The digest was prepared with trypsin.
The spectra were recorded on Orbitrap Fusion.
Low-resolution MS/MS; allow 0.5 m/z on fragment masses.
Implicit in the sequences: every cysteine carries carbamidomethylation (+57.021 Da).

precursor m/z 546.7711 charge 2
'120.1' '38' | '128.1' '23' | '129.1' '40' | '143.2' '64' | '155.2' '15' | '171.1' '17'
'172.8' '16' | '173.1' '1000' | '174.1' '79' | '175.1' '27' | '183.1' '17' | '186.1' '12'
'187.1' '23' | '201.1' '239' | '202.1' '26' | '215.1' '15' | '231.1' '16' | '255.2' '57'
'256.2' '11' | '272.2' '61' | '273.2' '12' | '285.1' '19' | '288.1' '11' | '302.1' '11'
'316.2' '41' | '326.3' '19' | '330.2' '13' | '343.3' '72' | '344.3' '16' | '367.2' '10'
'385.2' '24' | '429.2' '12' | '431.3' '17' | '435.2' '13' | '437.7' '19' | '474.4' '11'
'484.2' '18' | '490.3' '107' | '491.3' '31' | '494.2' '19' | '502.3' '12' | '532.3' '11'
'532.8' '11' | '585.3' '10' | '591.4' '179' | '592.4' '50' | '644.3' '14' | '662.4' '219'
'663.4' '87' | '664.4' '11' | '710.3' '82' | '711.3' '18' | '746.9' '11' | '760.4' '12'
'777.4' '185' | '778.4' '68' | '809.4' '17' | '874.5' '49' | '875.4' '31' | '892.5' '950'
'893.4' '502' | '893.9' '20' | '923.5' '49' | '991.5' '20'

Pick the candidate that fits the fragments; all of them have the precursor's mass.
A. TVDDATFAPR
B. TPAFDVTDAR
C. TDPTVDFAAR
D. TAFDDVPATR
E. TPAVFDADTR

A

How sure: 0.99
Peak assignments: 173.1 (a2) | 892.5 (y8) | 893.4 (y8 13C) | 201.1 (b2) | 662.4 (y6) | 777.4 (y7) | 591.4 (y5) | 490.3 (y4) | 663.4 (y6 13C) | 343.3 (y3) | 778.4 (y7 13C) | 272.2 (y2) | 255.2 (y2-NH3) | 592.4 (y5 13C) | 874.5 (y8-H2O) | 316.2 (b3) | 120.1 (immonium F) | 491.3 (y4 13C) | 175.1 (y1)